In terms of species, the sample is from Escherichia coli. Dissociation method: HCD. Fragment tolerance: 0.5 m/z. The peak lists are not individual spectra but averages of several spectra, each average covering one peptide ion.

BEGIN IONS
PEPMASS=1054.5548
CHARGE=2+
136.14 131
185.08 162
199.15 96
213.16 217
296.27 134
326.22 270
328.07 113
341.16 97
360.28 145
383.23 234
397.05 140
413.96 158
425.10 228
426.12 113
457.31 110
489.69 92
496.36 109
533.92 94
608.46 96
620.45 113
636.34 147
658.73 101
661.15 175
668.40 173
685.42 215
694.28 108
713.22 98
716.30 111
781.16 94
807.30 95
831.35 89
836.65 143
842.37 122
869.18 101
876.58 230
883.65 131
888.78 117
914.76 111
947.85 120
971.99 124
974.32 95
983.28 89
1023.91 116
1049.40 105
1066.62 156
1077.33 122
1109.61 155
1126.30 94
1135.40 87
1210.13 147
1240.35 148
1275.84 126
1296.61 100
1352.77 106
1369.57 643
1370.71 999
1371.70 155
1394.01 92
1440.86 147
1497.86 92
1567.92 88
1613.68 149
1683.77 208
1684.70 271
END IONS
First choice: IVIVAN(deam)GAPYGSESLFNSLR (confidence 99%)
Molecular formula: C95H150N24O30
Share of listed intensity explained: 32%
Protein's organism: Escherichia coli
What each peak is:
- 1369.57: y12
- 1684.70: y16 isotope
- 326.22: b3
- 213.16: b2
- 685.42: y12^2+
- 1683.77: y16
- 668.40: b7
- 185.08: a2
- 1109.61: y10
- 1440.86: y13
- 636.34: y5
- 836.65: y7 or b9
- 136.14: immonium Y
- 842.37: y16^2+
- 496.36: b5
- 1497.86: y14